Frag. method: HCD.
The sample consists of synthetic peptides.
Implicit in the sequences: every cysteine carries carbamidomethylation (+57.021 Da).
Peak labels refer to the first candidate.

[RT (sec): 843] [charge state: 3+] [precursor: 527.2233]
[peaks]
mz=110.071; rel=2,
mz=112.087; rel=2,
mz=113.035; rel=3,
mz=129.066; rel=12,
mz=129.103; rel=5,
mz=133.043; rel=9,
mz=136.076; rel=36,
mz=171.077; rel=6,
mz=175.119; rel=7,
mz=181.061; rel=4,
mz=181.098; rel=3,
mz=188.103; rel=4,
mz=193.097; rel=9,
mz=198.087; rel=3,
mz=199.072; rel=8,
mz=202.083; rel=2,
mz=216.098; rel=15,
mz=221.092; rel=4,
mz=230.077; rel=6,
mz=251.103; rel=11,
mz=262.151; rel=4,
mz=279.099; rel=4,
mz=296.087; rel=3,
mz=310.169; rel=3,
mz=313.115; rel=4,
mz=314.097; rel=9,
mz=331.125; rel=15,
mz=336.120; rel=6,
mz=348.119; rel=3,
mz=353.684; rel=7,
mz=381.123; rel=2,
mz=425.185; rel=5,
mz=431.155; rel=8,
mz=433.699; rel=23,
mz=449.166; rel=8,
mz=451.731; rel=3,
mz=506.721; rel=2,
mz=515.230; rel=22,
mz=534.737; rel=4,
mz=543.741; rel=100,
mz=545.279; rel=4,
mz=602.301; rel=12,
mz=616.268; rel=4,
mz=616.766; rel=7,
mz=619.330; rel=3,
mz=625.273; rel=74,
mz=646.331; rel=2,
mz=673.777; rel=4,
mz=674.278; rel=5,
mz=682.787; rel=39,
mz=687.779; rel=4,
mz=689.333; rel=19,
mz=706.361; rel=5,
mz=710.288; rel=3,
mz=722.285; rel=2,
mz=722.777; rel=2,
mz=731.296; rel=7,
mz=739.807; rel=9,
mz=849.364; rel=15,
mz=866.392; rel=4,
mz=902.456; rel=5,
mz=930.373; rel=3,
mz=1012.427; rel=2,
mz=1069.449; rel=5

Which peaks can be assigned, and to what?
m/z 175.119: y1
m/z 262.151: y2
m/z 619.330: y6
m/z 310.169: y6^2+
m/z 706.361: y7
m/z 353.684: y7^2+
m/z 866.392: y8
m/z 433.699: y8^2+
m/z 515.230: y9^2+
m/z 543.741: y10^2+
m/z 625.273: y11^2+
m/z 682.787: y12^2+
m/z 739.807: y13^2+
m/z 216.098: b2
m/z 331.125: b3
m/z 545.279: y5-NH3
m/z 602.301: y6-NH3
m/z 689.333: y7-NH3
m/z 849.364: y8-NH3
m/z 425.185: y8-NH3^2+
m/z 1012.427: y9-NH3
m/z 506.721: y9-NH3^2+
m/z 1069.449: y10-NH3
m/z 534.737: y10-H2O^2+
m/z 616.268: y11-H2O^2+
m/z 616.766: y11-NH3^2+
m/z 673.777: y12-H2O^2+
m/z 674.278: y12-NH3^2+
m/z 731.296: y13-NH3^2+
m/z 198.087: b2-H2O
m/z 199.072: b2-NH3
m/z 313.115: b3-H2O
m/z 314.097: b3-NH3
m/z 188.103: a2
m/z 193.097: internal-YG-CO
m/z 202.083: internal-SGG
m/z 221.092: internal-YG
m/z 230.077: internal-ND
m/z 251.103: internal-DY-CO
m/z 279.099: internal-DY
m/z 336.120: internal-DYG
m/z 381.123: internal-GYC
m/z 112.087: R-NH3 immonium
m/z 133.043: C(cam) immonium
m/z 136.076: Y immonium

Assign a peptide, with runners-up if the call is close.
TNDYGYCSGGSRSR
Match confidence: very high

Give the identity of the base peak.
mz=543.741; ion=y10^2+; description=the last 10 residues (GYCSGGSRSR), charge 2+

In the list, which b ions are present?
b2 and b3.